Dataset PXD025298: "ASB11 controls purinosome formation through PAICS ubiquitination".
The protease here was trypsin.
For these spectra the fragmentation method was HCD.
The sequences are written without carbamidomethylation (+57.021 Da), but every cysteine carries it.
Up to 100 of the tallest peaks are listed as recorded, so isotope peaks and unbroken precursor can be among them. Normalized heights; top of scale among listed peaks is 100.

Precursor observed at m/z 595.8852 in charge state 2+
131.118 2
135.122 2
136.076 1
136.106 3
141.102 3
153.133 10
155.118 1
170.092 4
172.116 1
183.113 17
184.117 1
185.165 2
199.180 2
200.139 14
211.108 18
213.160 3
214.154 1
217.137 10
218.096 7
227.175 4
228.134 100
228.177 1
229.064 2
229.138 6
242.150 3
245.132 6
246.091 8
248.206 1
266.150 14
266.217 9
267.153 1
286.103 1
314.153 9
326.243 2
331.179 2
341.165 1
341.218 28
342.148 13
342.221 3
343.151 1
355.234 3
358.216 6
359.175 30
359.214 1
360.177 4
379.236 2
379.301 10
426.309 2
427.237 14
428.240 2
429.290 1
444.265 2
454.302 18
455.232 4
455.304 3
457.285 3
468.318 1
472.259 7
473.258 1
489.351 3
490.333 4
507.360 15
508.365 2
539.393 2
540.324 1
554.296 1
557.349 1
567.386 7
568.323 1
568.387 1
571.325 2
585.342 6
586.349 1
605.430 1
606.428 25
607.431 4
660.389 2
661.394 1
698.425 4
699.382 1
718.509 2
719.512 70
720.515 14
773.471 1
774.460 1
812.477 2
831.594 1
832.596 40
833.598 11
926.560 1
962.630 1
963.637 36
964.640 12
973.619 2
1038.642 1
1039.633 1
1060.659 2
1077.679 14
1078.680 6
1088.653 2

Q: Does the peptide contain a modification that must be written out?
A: Yes. Modification entry: a heavy SILAC label on K10.

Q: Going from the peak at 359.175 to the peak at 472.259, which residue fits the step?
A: The spacing comes out at 113.084. That corresponds to leucine or isoleucine (L/I), residue mass 113.084.

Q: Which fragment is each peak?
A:
153.133 y1
266.217 y2
379.301 y3
507.360 y4
606.428 y5
719.512 y6
832.596 y7
963.637 y8
1077.679 y9
228.134 b2
359.175 b3
472.259 b4
585.342 b5
812.477 b7
1038.642 b9
135.122 y1-H2O
136.106 y1-NH3
248.206 y2-H2O
489.351 y4-H2O
490.333 y4-NH3
1060.659 y9-NH3
211.108 b2-NH3
341.165 b3-H2O
342.148 b3-NH3
455.232 b4-NH3
200.139 a2
331.179 a3
444.265 a4
557.349 a5
185.165 internal-LV-CO
199.180 internal-IL-CO
213.160 internal-LV
214.154 internal-QI-CO
217.137 internal-MI-CO
218.096 internal-NM-CO
227.175 internal-IL
242.150 internal-QI
245.132 internal-MI
246.091 internal-NM
326.243 internal-ILV
341.218 internal-LVQ
355.234 internal-QIL
358.216 internal-MIL
454.302 internal-ILVQ
457.285 internal-MILV
228.177 internal-IL isotope
229.138 b2 isotope
342.221 internal-LVQ isotope
343.151 b3-NH3 isotope
359.214 internal-MIL isotope
360.177 b3 isotope
455.304 internal-ILVQ isotope
473.258 b4 isotope
508.365 y4 isotope
586.349 b5 isotope
607.431 y5 isotope
720.515 y6 isotope
833.598 y7 isotope
964.640 y8 isotope
1039.633 b9 isotope
1078.680 y9 isotope

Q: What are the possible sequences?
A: LNMILVQILK[Label:13C(6)] (confidence 99%)